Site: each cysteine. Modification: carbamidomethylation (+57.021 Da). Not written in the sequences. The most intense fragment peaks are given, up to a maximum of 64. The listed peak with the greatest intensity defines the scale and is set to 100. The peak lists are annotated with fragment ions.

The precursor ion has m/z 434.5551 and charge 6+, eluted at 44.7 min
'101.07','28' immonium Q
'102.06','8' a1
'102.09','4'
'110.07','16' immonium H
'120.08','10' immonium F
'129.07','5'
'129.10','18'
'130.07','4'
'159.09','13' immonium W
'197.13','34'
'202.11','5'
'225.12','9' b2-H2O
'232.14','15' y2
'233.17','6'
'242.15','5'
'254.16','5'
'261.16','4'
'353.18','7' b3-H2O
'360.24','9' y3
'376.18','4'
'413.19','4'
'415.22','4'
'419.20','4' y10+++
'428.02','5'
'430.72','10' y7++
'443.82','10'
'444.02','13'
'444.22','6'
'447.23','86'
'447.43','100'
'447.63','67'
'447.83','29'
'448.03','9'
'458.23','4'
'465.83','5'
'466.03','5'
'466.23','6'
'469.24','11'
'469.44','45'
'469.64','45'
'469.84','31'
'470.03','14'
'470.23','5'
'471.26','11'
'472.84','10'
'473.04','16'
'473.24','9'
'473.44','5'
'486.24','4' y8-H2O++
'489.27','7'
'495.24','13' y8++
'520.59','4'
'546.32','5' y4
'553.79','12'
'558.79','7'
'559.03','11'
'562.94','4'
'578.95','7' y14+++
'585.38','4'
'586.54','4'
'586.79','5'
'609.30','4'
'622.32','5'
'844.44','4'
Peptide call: ELQPRPFPRPEEHEGEQWKGR
Estimated confidence: 90%
Runners-up: -
PTMs: none
Monoisotopic mass: 2601.2837 Da
Error: +1.3 ppm
Intensity explained: 18%
Bonds covered: 7 of 20
Residues whose order the peaks leave open: E1-F7, P8-E11, E12-H13, G15-Q17, G20-R21

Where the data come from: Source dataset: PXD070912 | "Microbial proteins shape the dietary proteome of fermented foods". Sample conditions: material: tempeh; extract: SDS lysate, S-Trap tryptic peptides. Enzymatic digestion was performed using trypsin. Acquisition: HCD on Orbitrap Exploris 480.